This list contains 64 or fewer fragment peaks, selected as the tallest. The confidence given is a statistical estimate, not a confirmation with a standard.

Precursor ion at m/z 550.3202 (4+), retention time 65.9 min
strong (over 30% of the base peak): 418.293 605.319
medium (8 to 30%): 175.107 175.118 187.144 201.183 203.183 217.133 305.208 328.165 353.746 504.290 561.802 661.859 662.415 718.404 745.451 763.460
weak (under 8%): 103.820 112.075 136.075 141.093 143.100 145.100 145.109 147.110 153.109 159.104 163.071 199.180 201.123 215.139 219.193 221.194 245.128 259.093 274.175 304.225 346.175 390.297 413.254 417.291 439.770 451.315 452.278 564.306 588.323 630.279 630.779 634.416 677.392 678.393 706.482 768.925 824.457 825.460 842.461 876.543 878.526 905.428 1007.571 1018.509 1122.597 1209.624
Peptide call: [iTRAQ8plex]-LPFTLLSDEGN[Deamidated]K[iTRAQ8plex]VR
ID confidence: near certain, 99%
Modified residues: an iTRAQ 8-plex tag on the N-terminus, deamidation on N11 and an iTRAQ 8-plex tag on K12
Elemental formula: C85[13C]14H164N24[15N]2O29
Theoretical neutral mass: 2197.2568 Da
Error: -2.3 ppm
Bond coverage: 11 of 13
Taxon: Triticum aestivum
Precursor neutral mass: 2197.252 Da
Order not fixed by the main ion series: G10-N11, K12-V13
Peak identities:
175.118 → y1
706.482 → y3
353.746 → y3^2+
878.526 → y5
439.770 → y5^2+
1007.571 → y6
504.290 → y6^2+
1122.597 → y7
561.802 → y7^2+
1209.624 → y8
605.319 → y8^2+
661.859 → y9^2+
718.404 → y10^2+
768.925 → y11^2+
842.461 → y12^2+
418.293 → b1
662.415 → b3
763.460 → b4
876.543 → b5
745.451 → b4-H2O
390.297 → a1
634.416 → a3
187.144 → TL-CO internal
201.123 → LS internal
215.139 → TL internal
217.133 → PF-CO internal
245.128 → PF internal
328.165 → PFT-H2O internal
346.175 → PFT internal
305.208 → whole tag

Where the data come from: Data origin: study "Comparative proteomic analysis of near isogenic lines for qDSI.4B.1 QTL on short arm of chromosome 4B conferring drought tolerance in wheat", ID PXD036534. The material is from Triticum aestivum. Recorded for this sample: strain: near-isogenic line pair qDSI.4B.1-8; material: flag leaf; time: 7 days after anthesis; fraction: 8. Proteins were digested with trypsin. Spectra from Q Exactive HF.